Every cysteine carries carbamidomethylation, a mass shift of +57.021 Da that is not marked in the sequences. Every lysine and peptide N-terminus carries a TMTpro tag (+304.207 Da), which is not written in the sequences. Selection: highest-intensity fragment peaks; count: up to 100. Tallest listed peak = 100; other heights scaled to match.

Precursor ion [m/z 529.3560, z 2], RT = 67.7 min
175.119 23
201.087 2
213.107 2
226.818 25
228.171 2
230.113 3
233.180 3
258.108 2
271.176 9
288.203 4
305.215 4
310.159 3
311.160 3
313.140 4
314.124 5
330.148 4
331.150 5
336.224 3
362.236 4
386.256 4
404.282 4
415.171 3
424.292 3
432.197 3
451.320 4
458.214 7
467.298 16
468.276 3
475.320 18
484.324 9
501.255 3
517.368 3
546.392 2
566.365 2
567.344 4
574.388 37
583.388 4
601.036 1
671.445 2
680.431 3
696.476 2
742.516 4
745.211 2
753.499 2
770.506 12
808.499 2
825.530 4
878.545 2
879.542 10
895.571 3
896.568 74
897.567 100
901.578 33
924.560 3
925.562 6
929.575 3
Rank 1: GIVPVLR
ID confidence: low
Competing matches: GLVPVIR [low]
Neutral mass: 1056.697 Da
Assignments, taking the likeliest candidate:
mz,ion
175.119,y1
271.176,y2-NH3
288.203,y2
305.215,whole tag
362.236,b1
467.298,y4-NH3
475.320,b2
484.324,y4
546.392,a3
566.365,y5-NH3
574.388,b3
583.388,y5
671.445,b4
696.476,y6
742.516,a5
770.506,b5

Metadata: Proteins were subjected to digestion with trypsin. MS/MS acquired on Orbitrap Fusion Lumos.